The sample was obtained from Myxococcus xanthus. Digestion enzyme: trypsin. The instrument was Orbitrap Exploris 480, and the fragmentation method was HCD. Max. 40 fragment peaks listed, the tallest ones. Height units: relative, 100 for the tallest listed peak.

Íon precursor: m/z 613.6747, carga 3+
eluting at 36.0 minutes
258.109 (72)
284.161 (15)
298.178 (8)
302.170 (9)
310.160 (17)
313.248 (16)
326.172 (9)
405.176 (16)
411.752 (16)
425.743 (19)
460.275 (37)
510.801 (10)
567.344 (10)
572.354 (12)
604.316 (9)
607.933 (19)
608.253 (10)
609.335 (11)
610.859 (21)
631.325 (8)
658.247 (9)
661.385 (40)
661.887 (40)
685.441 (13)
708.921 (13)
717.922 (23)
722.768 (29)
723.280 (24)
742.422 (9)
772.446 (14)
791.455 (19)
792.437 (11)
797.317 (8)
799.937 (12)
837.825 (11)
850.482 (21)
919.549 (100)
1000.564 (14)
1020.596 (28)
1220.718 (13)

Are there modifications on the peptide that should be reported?
The answer is no.

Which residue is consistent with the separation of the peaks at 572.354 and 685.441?
Taking the difference yields 113.087, in agreement with leucine or isoleucine (L/I), residue mass 113.084.

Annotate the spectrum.
y5 572.354
y6 +L 685.441
y7^2 +H 411.752
y8 +P 919.549
y8^2 460.275
y9 +T 1020.596
y9^2 510.801
y10^2 +L 567.344
y11 +S 1220.718
y11^2 610.859
y12^2 +T 661.385
y13^2 +L 717.922
y14^2 +F 791.455
b3 +DAA 258.109
b4 +F 405.176
y13-18^2 708.921
internal-LTS-18 284.161
internal-LTS 302.170
y12^2 13C 661.887

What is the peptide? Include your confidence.
DAAFLTSLTPHLLNAVR 99%

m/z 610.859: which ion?
m/z 610.859: y11^2, the last 11 residues (SLTPHLLNAVR), charge 2+.

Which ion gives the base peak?
The annotation at m/z 919.549 is y8, which stands for the last 8 residues (PHLLNAVR), charge 1+.

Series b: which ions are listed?
b3 and b4.

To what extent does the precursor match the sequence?
Calculated m/z: 613.6756; error: -1.5 ppm.